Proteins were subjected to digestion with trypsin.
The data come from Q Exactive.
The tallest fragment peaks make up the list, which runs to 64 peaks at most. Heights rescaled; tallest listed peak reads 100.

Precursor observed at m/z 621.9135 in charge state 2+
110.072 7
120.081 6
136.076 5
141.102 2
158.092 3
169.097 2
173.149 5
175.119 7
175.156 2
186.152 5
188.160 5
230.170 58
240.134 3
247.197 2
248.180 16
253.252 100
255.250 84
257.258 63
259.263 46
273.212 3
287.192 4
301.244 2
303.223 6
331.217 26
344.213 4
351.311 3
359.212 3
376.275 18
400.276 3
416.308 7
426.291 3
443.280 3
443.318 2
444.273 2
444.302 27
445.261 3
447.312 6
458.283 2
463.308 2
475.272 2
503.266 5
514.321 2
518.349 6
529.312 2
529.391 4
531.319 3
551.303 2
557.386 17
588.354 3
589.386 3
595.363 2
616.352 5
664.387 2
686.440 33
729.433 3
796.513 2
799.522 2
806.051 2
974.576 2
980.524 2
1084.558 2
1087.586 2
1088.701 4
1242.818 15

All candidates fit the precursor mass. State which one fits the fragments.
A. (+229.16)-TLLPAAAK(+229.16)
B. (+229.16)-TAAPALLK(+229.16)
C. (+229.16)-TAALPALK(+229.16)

(+229.16)-TLLPAAAK(+229.16) (A). The b and y ions that match come to 10 for A, 2 for B and 2 for C.

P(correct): 0.99
Assigned peaks:
m/z 230.170: whole tag
m/z 240.134: int. PAA
m/z 303.223: a1
m/z 331.217: b1
m/z 376.275: y1
m/z 416.308: a2
m/z 426.291: b2-H2O
m/z 444.302: b2
m/z 447.312: y2
m/z 518.349: y3
m/z 529.391: a3
m/z 557.386: b3
m/z 589.386: y4
m/z 686.440: y5
m/z 796.513: b6
m/z 799.522: y6
m/z 1242.818: parent